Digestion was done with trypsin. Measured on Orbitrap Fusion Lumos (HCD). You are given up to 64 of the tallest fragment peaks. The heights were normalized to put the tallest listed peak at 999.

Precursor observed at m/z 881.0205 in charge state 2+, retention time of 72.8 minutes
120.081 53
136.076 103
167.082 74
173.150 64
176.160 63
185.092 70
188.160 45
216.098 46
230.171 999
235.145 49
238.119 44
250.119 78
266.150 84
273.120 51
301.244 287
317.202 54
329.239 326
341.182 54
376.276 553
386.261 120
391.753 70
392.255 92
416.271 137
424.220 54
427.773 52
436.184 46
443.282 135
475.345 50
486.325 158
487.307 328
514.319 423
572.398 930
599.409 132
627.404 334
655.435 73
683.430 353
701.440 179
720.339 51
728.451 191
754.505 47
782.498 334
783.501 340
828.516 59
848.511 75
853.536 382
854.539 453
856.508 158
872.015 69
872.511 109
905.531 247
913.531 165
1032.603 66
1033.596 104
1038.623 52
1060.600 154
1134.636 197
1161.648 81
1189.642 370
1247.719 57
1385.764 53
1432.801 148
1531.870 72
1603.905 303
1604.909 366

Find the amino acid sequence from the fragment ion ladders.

The precursor has m/z 881.0205 and charge 2+, which gives a neutral mass of 1760.026 Da.

The y series is read from the C-terminus and starts from water plus a proton (19.018):
y1 376.276: +357.258 = K(+229.16)
y2 475.345: +99.069 = V
y3 572.398: +97.053 = P
y4 701.440: +129.042 = E
y5 848.511: +147.071 = F
y6 905.531: +57.020 = G
y7 1033.596: +128.065 = Q
y8 1134.636: +101.040 = T
y9 1247.719: +113.083 = L/I
y 1432.801: +185.082 = a gap (could be A + N, or G + Q, in either order)
End of the y ladder to MH+: 328.23 = V with the terminal +229.16

b ions, from the N-terminus, starting at a proton (1.007):
b1 329.239: +328.232 = V with the terminal +229.16
b2 386.261: +57.022 = G
b3 443.282: +57.021 = G
b4 514.319: +71.037 = A
b5 627.404: +113.085 = L/I
b6 728.451: +101.047 = T
b7 856.508: +128.057 = Q
b8 913.531: +57.023 = G
b9 1060.600: +147.069 = F
b10 1189.642: +129.042 = E
b12 1385.764: +196.122 = a gap (could be P + V, in either order)
The last b ion falls 357.26 short of MH+ minus water, which corresponds to K(+229.16)

The peptide [TMT6plex]-VGGAITQGFEPVK[TMT6plex] is the match, with a theoretical mass of 1760.024 Da. The steps do not tell L from I, so the letters chosen there are not shown by the ladders.

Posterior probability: 99%
Interpreted peaks: 120.08 [Imm-F]; 230.17 [tag ion]; 301.24 [a1]; 329.24 [b1]; 376.28 [y1]; 386.26 [b2]; 443.28 [b3]; 475.35 [y2]; 486.33 [a4]; 514.32 [b4]; 572.40 [y3]; 599.41 [a5]; 627.40 [b5]; 683.43 [y4-H2O]; 701.44 [y4]; 728.45 [b6]; 828.52 [a7]; 848.51 [y5]; 856.51 [b7]; 872.02 [precursor-H2O(2+)]; 872.51 [precursor-NH3(2+)]; 905.53 [y6]; 913.53 [b8]; 1032.60 [a9]; 1033.60 [y7]; 1060.60 [b9]; 1134.64 [y8]; 1161.65 [a10]; 1189.64 [b10]; 1247.72 [y9]; 1385.76 [b12]; 1432.80 [y12]